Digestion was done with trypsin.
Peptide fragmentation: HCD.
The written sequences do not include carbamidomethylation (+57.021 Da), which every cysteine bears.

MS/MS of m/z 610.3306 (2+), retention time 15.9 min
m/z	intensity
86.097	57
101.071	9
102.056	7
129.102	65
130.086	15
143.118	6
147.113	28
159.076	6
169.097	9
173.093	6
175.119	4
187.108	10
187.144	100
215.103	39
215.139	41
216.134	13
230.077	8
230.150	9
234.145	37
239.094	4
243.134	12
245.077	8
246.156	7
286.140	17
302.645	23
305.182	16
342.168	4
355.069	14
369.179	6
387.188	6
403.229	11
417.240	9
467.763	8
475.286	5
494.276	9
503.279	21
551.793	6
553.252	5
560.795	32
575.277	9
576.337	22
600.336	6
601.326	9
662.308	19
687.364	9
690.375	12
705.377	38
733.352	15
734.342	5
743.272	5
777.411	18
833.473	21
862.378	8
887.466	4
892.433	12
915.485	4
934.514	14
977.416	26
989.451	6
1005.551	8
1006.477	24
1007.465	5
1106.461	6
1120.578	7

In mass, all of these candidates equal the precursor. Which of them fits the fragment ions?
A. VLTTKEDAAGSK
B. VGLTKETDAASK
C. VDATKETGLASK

C. For the b and y ions, the match counts are 4 for A, 6 for B and 18 for C.

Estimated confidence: confident, 99%
Annotation:
* 86.10 = immonium L/I
* 102.06 = immonium E
* 129.10 = y1-H2O
* 130.09 = y1-NH3
* 147.11 = y1
* 159.08 = TG internal
* 173.09 = AT internal
* 187.11 = a2
* 215.10 = b2
* 216.13 = y2-H2O
* 230.15 = TK internal
* 234.15 = y2
* 286.14 = b3
* 305.18 = y3
* 369.18 = b4-H2O
* 387.19 = b4
* 417.24 = y8++
* 467.76 = y9++
* 475.29 = y5
* 494.28 = y10-H2O++
* 503.28 = y10++
* 551.79 = y11-H2O++
* 560.80 = y11++
* 576.34 = y6
* 601.33 = precursor-H2O++
* 687.36 = y7-H2O
* 705.38 = y7
* 833.47 = y8
* 915.49 = b9
* 934.51 = y9
* 1005.55 = y10
* 1120.58 = y11
Probably co-isolated: TLNDSSTVNAAK, charge 2, m/z 610.81; its peaks: b2 215.14, y4 403.23, y7 690.38, y8 777.41, y9 892.43, y10 1006.48